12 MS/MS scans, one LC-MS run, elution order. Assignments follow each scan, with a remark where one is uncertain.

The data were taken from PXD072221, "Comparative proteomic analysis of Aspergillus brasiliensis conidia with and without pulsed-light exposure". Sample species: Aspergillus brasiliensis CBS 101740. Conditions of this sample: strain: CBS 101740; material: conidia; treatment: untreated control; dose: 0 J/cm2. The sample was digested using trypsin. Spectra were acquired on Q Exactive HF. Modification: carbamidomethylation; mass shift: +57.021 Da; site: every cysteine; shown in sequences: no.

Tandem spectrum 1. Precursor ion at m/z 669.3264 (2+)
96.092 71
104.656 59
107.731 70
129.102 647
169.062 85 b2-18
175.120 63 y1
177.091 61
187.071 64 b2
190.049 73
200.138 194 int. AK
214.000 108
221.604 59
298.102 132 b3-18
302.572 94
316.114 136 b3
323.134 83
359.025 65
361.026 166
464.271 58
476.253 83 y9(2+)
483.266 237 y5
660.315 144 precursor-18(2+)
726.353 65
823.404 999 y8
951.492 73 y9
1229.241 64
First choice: EGEAKPNEPGPGR (99%)
Elemental formula: C55H88N18O21
Backbone bonds with an ion: 6 of 12
Precursor neutral mass: 1336.638 Da

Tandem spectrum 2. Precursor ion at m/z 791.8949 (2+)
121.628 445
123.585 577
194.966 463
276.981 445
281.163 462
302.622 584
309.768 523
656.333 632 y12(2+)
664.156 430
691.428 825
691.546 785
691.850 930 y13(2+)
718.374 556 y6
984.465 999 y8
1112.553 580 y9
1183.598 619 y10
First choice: AEAGAAKEHEETLAR (90%)
Elemental formula: C65H107N21O25
Backbone bonds with an ion: 6 of 14
Precursor neutral mass: 1581.775 Da

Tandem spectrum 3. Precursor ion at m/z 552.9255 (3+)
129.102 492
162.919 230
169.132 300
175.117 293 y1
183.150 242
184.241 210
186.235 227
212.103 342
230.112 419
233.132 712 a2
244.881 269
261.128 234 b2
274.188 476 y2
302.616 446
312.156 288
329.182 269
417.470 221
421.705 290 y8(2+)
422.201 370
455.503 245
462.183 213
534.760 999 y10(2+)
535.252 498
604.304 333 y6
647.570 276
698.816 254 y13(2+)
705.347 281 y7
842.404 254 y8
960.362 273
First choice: M(ox)LAQEPEHTSGGEVR (99%)
Elemental formula: C67H109N21O26S
Backbone bonds with an ion: 7 of 14
Precursor neutral mass: 1655.755 Da

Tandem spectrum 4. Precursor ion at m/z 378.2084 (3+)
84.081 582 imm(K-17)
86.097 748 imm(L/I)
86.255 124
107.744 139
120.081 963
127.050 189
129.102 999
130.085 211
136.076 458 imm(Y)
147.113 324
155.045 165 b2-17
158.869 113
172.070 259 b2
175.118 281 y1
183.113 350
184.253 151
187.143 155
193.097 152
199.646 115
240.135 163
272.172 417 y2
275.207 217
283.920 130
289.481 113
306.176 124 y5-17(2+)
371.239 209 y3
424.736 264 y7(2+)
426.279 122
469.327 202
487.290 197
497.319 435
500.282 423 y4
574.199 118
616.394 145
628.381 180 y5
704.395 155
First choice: GNIGYKEVPR (99%)
Elemental formula: C50H81N15O15
Backbone bonds with an ion: 7 of 9
Precursor neutral mass: 1131.603 Da

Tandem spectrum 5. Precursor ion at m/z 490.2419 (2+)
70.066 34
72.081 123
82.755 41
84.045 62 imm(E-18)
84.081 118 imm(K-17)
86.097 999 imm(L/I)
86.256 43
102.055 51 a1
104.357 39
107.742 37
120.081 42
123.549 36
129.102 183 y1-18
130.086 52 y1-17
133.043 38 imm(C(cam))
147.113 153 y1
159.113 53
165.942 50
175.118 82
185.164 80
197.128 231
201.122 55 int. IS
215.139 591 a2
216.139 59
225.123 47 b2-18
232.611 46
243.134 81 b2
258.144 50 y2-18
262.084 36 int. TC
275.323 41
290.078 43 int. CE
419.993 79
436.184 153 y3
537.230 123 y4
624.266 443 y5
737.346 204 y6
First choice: EIISTCEK (99%)
Elemental formula: C40H70N10O16S
Backbone bonds with an ion: 5 of 7
Precursor neutral mass: 978.469 Da

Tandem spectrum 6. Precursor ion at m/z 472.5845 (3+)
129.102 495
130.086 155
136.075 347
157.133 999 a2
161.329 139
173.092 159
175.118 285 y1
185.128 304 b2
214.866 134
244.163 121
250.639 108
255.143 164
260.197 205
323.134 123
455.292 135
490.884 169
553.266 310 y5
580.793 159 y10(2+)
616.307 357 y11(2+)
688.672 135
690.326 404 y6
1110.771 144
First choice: AIALDNKHGFSSR (90%)
Elemental formula: C61H98N20O19
Backbone bonds with an ion: 5 of 12
Precursor neutral mass: 1414.732 Da

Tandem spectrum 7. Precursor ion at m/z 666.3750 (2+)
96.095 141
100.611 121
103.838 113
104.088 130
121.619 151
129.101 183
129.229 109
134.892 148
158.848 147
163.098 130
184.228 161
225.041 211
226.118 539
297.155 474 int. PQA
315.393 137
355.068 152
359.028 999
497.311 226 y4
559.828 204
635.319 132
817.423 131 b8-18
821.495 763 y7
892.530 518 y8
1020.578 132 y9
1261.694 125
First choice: (ac)-ATPQAPVQPPKR (90%)
Elemental formula: C59H98N18O17
Backbone bonds with an ion: 4 of 11
Precursor neutral mass: 1330.735 Da

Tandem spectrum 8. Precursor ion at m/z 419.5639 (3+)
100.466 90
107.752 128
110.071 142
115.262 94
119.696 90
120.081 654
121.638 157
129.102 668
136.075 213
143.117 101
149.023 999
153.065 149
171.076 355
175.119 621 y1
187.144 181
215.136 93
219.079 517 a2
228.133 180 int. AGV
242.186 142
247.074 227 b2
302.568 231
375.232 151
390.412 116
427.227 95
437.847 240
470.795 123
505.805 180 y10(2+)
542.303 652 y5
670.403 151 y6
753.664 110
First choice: DMAGVLKPQAAR (90%)
Elemental formula: C53H93N17O16S
Backbone bonds with an ion: 4 of 11
Precursor neutral mass: 1255.670 Da

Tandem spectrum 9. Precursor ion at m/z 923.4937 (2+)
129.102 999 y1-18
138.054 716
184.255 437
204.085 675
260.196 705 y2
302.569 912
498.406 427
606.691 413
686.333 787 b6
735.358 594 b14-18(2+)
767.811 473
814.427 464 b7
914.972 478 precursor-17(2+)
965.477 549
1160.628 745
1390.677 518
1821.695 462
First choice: KLDVDDKGSLDEATVIK (60%)
Precursor neutral mass: 1844.973 Da

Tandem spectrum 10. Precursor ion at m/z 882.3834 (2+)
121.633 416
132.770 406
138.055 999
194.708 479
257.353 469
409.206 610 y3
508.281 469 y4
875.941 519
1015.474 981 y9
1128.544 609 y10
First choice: AM(ox)CEQLGSEAYVDFK (90%)
Elemental formula: C75H114N18O27S2
Backbone bonds with an ion: 4 of 14
Precursor neutral mass: 1762.752 Da

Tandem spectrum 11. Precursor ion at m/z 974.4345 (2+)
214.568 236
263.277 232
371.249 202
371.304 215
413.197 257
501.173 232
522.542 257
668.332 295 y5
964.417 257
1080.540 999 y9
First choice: VTCACFEPSLDYCVVK (60%)
Precursor neutral mass: 1946.854 Da

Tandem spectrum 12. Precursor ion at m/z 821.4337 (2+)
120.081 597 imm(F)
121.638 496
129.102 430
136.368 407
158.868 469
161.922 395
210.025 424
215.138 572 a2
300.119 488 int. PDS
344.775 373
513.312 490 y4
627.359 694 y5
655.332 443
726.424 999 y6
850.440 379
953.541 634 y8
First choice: EIPDSFNLVNPQLR (90%)
Elemental formula: C73H116N20O23
Backbone bonds with an ion: 4 of 13
Precursor neutral mass: 1640.853 Da